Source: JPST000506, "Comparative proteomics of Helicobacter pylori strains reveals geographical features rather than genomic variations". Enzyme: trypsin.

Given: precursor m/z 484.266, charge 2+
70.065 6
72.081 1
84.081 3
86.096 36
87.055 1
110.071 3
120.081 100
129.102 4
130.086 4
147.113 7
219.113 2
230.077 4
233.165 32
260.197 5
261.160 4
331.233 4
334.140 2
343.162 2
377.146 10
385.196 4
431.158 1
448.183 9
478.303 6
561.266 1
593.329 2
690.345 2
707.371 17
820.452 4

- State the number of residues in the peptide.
  8 amino acid residues.

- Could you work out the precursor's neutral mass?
  Applying (m/z − 1.00728) × 2 yields 966.517 Da.

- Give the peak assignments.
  {"F immonium": 120.081, "L/I immonium": 86.096, "a2": 233.165, "y6": 707.371, "internal NDF": 377.146, "internal NDFA": 448.183, "y1": 147.113, "y4": 478.303, "y2": 260.197, "internal ND": 230.077, "y7": 820.452, "y3": 331.233, "y1-NH3": 130.086, "b2": 261.160, "y1-H2O": 129.102, "K-NH3 immonium": 84.081, "internal DFA": 334.140, "y5": 593.329, "internal LND": 343.162, "internal FA": 219.113, "N immonium": 87.055}

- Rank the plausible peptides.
  FLNDFALK
Estimated confidence: secure
Could also be: none

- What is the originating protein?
  3,4-dihydroxy-2-butanone 4-phosphate synthase (ribB, A0A1Q9J9M0, Helicobacter pylori), residues 178 to 185.

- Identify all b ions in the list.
  b2.

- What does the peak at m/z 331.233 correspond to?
  The m/z 331.233 peak is y3, meaning the last 3 residues (ALK), charge 1+.

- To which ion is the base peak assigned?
  The identity of the m/z 120.081 peak is F immonium: the immonium ion of phenylalanine.